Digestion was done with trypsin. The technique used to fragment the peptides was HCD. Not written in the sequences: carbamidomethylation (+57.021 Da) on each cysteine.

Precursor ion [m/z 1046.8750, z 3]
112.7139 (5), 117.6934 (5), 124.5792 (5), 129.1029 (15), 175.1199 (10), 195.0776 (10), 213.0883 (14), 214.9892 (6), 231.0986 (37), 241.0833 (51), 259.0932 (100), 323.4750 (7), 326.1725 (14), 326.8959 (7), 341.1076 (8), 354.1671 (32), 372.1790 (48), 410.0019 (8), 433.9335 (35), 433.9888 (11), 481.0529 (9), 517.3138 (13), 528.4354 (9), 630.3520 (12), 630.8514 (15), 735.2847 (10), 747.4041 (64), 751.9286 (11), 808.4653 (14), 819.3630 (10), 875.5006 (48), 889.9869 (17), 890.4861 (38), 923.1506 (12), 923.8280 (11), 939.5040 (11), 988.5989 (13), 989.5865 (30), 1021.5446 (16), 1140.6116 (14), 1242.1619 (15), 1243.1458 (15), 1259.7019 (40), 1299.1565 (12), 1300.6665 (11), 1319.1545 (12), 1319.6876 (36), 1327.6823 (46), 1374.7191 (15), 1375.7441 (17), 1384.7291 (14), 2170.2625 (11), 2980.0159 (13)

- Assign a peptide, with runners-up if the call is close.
  - EEIIGNGEQQYVYLKDGDVIKTEGATLR, 99%

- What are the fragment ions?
  - b2, 259.0932
- y7, 747.4041
- b2-H2O, 241.0833
- y8, 875.5006
- b3, 372.1790
- y24^2, 1327.6823
- y12, 1259.7019
- a2, 231.0986
- b3-H2O, 354.1671
- y16^2, 889.9869
- y22^2, 1242.1619
- y12^2 M+1, 630.8514
- y13, 1374.7191
- y15^2, 808.4653
- y20-NH3^2, 1140.6116
- y5, 517.3138
- y9, 988.5989
- y24-NH3^2, 1319.1545
- y23^2, 1299.1565
- y25^3, 923.1506
- y12^2, 630.3520
- y17^2, 939.5040
- y14^2, 751.9286
- y1, 175.1199